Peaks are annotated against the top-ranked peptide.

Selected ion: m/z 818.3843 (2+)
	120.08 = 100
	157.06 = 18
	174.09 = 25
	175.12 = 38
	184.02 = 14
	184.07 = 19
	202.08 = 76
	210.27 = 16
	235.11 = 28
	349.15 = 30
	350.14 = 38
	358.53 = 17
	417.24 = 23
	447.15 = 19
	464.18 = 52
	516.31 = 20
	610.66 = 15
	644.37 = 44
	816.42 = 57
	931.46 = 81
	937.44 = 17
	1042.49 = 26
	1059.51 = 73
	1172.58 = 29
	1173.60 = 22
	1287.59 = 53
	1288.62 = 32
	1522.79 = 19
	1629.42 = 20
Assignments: 175.12 y1 +R, 417.24 y3 +LE, 516.31 y4 +V, 644.37 y5 +Q, 816.42 y7 +GD, 931.46 y8 +D, 1059.51 y9 +Q, 1172.58 y10 +L, 1287.59 y11 +D, 202.08 b2 +NS, 349.15 b3 +F, 464.18 b4 +D, 1042.49 y9-NH3, 184.07 b2-H2O, 447.15 b4-NH3, 174.09 a2, 235.11 internal-SF, 350.14 internal-SFD, 120.08 Imm-F
Potential peptides:
1) NSFDLQDGDQVLER - 99%
Mods: none
Elemental formula: C68H106N20O27
Monoisotopic mass: 1634.7536 Da
Bonds covered: 10 of 13
Source protein: ABC transporter domain-containing protein (LOC112291547, A0A7I4ANB0)
Taxon: Physcomitrium patens
Precursor neutral mass: 1634.754 Da
Residues the ladder does not order: N1-S2, G8-D9, L12-E13

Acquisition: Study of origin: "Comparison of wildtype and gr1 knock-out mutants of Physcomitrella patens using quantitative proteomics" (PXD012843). Species of origin: Physcomitrium patens. Recorded for this sample: material: protonema; treatment: high light; time: 1 h; mixed genotypes: wild type background (plastid roGFP2 sensor line) and gr1 knockout. Proteins were cut into peptides with trypsin. Instrument and fragmentation method: Q Exactive, HCD.